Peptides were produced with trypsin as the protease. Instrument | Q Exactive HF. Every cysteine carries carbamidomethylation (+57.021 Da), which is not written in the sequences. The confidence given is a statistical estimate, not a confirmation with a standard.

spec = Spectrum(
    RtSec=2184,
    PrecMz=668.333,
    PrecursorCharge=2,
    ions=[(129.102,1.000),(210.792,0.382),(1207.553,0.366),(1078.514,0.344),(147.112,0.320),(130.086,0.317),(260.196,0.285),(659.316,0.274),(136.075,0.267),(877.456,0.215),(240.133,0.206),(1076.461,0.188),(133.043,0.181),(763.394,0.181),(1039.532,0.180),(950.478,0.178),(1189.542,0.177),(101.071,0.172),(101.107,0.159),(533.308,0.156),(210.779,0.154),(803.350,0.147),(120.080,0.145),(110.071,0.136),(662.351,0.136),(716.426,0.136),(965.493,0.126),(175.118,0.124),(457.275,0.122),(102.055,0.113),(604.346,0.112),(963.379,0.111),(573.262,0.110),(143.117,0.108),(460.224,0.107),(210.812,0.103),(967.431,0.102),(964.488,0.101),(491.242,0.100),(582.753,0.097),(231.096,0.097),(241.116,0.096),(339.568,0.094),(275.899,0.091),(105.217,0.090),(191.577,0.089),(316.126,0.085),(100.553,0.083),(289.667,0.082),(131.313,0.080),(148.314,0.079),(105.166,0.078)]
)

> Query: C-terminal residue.
Lysine, K.

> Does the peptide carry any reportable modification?
Modifications to report: none.

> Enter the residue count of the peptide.
Residue count: 10.

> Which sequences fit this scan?
- KEEWTECILK (confidence 99%)

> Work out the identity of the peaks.
147.112	y1
260.196	y2
533.308	y4
662.351	y5
763.394	y6
1078.514	y8
1207.553	y9
573.262	b4
803.350	b6
963.379	b7
1076.461	b8
1189.542	b9
129.102	y1-H2O
130.086	y1-NH3
240.133	b2-H2O
241.116	b2-NH3
101.107	a1
659.316	precursor-H2O 2+
102.055	immonium E
133.043	immonium C(cam)

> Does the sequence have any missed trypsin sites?
1 in total, after K1.